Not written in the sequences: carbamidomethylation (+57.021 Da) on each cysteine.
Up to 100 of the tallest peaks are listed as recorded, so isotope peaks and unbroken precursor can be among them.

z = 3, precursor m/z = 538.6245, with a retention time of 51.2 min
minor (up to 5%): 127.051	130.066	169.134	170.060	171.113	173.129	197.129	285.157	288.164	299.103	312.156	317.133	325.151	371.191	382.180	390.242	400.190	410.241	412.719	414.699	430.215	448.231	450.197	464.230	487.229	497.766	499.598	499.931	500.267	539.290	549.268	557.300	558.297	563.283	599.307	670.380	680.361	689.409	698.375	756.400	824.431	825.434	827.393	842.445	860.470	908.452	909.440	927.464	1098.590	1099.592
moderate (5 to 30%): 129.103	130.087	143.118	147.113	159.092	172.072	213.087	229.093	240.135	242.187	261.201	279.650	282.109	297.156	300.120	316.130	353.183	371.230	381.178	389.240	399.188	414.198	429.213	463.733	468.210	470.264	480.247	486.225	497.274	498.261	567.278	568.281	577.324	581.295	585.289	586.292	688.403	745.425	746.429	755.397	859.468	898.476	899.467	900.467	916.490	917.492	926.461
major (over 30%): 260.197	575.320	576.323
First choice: VPDSVSLGNGIWELK [0.98]
Modifications: none
Elemental formula: C73H116N18O23
Calculated monoisotopic mass: 1612.8461 Da
Error: +3.5 ppm
Intensity explained: 81%
Bond coverage: 13 of 14
Source protein: Cytoplasmic tyrosine-protein kinase BMX (BMX, P51813)
Residues: 399-413
Neutral mass: 1612.852 Da
Interpreted peaks: 129.103: y1-H2O, 130.087: y1-NH3, 143.118: internal LG-CO, 147.113: y1, 159.092: W immonium, 169.134: a2, 171.113: internal LG, 172.072: internal GN, 197.129: b2, 213.087: internal PD, 229.093: internal GNG, 242.187: y2-H2O, 260.197: y2, 261.201: y2 isotope, 279.650: y4-NH3²⁺, 282.109: internal PDS-H2O, 285.157: internal LGN, 288.164: y4²⁺, 300.120: internal PDS, 312.156: b3, 316.130: internal WE, 317.133: internal WE isotope, 371.191: a4, 371.230: y3-H2O, 381.178: b4-H2O, 382.180: b4-H2O isotope, 389.240: y3, 390.242: y3 isotope, 399.188: b4, 400.190: b4 isotope, 429.213: internal IWE, 430.215: internal IWE isotope, 470.264: a5, 480.247: b5-H2O, 498.261: b5, 558.297: y4-NH3, 567.278: b6-H2O, 568.281: b6-H2O isotope, 575.320: y4, 576.323: y4 isotope, 577.324: y4 2nd isotope, 585.289: b6, 586.292: b6 isotope, 599.307: internal PDSVSL, 670.380: a7, 680.361: b7-H2O, 688.403: y5, 689.409: y5 isotope, 698.375: b7, 745.425: y6, 746.429: y6 isotope, 755.397: b8, 756.400: b8 isotope, 842.445: y7-NH3, 859.468: y7, 860.470: y7 isotope, 898.476: y8-H2O, 899.467: y8-NH3, 900.467: y8-NH3 isotope, 908.452: b10-H2O, 909.440: b10-NH3, 916.490: y8, 917.492: y8 isotope, 926.461: b10, 927.464: b10 isotope, 1098.590: y10-H2O, 1099.592: y10-H2O isotope

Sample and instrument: The sample comes from Homo sapiens. Protease used: trypsin. Fragmentation mode: HCD.